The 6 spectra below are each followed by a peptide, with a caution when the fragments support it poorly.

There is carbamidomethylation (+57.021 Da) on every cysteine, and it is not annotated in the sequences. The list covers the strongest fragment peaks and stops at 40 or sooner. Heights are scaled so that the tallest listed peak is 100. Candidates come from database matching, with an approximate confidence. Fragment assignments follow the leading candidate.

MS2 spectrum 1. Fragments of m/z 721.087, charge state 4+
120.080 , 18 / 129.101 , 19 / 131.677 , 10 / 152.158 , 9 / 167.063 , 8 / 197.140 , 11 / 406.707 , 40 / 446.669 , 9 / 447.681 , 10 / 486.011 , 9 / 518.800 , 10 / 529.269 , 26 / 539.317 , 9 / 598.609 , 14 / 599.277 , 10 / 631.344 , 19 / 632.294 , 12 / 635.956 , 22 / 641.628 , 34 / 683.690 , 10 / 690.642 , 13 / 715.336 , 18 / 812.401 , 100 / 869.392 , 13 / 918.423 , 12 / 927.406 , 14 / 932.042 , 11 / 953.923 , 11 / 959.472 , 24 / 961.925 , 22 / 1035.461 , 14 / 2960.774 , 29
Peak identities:
529.27,y4
715.34,y5 +W
812.40,y6 +P
406.71,y6++
959.47,y7 +F
869.39,y14++
918.42,y23+++
631.34,b5
598.61,b16+++
961.93,b17++ +E
641.63,b17+++
1035.46,b18++ +F
690.64,b18+++
120.08,imm F
What it could be:
1. KPIYEPTAEN[Deamidated]GHFGHNEFPWEQPR (80%)

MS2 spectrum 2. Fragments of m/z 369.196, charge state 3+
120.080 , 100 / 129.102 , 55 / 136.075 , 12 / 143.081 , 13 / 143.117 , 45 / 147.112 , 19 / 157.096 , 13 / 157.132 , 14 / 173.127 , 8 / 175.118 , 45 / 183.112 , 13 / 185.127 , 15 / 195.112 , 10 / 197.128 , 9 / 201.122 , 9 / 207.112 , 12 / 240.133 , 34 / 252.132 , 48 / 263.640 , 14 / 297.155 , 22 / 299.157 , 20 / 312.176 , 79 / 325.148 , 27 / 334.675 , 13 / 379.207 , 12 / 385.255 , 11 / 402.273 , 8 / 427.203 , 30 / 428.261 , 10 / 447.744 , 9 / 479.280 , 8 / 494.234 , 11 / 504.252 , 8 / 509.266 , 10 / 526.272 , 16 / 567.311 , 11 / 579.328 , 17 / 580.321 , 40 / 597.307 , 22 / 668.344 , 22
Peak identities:
175.12,y1 +R
312.18,y2 +H
427.20,y3 +D
526.27,y4 +V
263.64,y4++
597.31,y5 +A
299.16,y5++
668.34,y6 +A
334.68,y6++
325.15,b4
509.27,b6 +IA
240.13,a3
297.16,a4
What it could be:
1. GD[Dehydrated]LGIAAVDHR (85%)
PTMs: dehydration on D2 | Order not fixed by the main ion series: G1-G4

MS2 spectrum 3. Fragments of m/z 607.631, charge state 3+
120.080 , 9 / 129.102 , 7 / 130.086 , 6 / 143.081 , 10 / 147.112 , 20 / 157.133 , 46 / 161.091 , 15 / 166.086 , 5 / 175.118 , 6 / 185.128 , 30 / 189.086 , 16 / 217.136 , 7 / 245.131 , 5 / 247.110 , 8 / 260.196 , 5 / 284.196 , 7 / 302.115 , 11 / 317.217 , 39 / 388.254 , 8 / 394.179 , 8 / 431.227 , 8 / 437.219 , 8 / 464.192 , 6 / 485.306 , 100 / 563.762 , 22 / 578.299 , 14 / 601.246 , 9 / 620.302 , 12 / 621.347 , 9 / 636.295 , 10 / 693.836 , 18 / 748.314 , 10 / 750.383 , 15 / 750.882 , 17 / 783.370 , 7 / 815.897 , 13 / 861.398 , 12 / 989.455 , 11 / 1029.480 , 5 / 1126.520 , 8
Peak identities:
175.12,y1 +R
464.19,y3 +CE
601.25,y4 +H
748.31,y5 +F
861.40,y6 +L
989.46,y7 +Q
1126.52,y8 +H
563.76,y8++
620.30,y9++ +L
693.84,y10++ +F
750.38,y11++ +L
815.90,y12++ +M
189.09,b2 +ST
302.12,b3-H2O
161.09,a2
120.08,imm F
750.88,y11++ isotope
What it could be:
1. STMLFLHQLFHCER via the M+2 peak (99%)
PTMs: only the fixed ones | Order not fixed by the main ion series: S1-T2, C12-E13

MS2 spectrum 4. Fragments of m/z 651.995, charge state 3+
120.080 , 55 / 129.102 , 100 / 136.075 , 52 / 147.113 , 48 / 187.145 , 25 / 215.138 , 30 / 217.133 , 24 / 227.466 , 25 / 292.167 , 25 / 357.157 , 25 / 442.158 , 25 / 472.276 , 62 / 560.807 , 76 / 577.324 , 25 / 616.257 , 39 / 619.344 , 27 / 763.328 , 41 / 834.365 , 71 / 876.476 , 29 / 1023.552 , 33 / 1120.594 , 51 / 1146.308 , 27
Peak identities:
147.11,y1 +K
472.28,y4 +PLD
619.34,y5 +F
876.48,y7 +EK
1023.55,y8 +F
1120.59,y9 +P
560.81,y9++
616.26,b6
763.33,b7 +F
834.37,b8 +A
129.10,y1-H2O
120.08,imm F
What it could be:
1. N[Deamidated]GDKAEFAPFEKFPLDK (85%)
PTMs: deamidation on N1 | Order not fixed by the main ion series: N1-E6, E11-K12, P14-D16

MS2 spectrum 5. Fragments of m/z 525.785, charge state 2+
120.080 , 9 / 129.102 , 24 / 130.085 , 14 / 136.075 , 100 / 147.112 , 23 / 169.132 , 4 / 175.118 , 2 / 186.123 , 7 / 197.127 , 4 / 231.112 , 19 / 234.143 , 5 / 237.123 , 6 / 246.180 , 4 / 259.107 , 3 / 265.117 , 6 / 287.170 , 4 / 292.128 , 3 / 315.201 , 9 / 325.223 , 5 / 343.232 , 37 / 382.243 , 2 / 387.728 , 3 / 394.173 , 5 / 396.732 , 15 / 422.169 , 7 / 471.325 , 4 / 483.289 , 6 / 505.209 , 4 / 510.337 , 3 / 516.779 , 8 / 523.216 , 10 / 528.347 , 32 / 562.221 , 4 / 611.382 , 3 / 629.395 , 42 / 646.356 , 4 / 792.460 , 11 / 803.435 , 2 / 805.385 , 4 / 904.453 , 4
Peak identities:
147.11,y1 +K
246.18,y2 +V
343.23,y3 +P
471.33,y4 +K
528.35,y5 +G
629.40,y6 +T
315.20,y6++
792.46,y7 +Y
396.73,y7++
259.11,b2 +[Glu->pyro-Glu]-EF
422.17,b3 +Y
523.22,b4 +T
805.39,b7 +GKP
904.45,b8 +V
129.10,y1-H2O
130.09,y1-NH3
325.22,y3-H2O
611.38,y6-H2O
387.73,y7-H2O++
505.21,b4-H2O
562.22,b5-H2O
231.11,a2
394.17,a3
516.78,precursor-H2O++
169.13,int PV-CO
186.12,int GK
197.13,int PV
237.12,int YT-CO
265.12,int YT
287.17,int TGK
382.24,int GKPV
120.08,imm F
136.08,imm Y
What it could be:
1. [Glu->pyro-Glu]-EFYTGKPVK (75%)

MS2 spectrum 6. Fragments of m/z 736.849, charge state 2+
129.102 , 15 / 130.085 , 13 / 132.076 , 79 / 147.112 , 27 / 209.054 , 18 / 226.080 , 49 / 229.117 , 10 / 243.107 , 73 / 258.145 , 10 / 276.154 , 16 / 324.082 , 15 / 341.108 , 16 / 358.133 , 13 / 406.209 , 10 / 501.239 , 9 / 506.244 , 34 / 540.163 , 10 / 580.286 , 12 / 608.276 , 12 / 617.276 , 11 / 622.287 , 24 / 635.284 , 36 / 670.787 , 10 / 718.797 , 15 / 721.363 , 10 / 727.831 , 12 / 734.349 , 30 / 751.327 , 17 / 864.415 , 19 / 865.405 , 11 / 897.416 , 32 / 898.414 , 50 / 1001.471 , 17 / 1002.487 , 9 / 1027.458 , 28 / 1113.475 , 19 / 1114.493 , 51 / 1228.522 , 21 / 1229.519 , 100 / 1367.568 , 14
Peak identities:
147.11,y1 +K
406.21,y3 +CV
622.29,y5 +SE
751.33,y6 +E
864.42,y7 +L
1001.47,y8 +H
501.24,y8++
229.12,b2 +LD
608.28,b5 +NQH
721.36,b6 +L
129.10,y1-H2O
130.09,y1-NH3
580.29,a5
727.83,precursor-NH3++
What it could be:
1. LDNQHLESECVK via the M+1 peak (99%)
PTMs: only the fixed ones | Order not fixed by the main ion series: L1-D2, N3-Q4, S8-E9, C10-V11

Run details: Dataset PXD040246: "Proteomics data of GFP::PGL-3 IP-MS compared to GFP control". The sample was obtained from Caenorhabditis elegans. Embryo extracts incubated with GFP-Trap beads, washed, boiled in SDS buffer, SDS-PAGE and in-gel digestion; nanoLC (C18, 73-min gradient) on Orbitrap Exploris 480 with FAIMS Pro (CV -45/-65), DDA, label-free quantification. Experimental condition: material: embryos; treatment: heat stress (26 °C); extract: GFP-Trap immunoprecipitation. The protein sample was treated with trypsin for digestion. The instrument in this experiment was Orbitrap Exploris 480; ions were fragmented by HCD.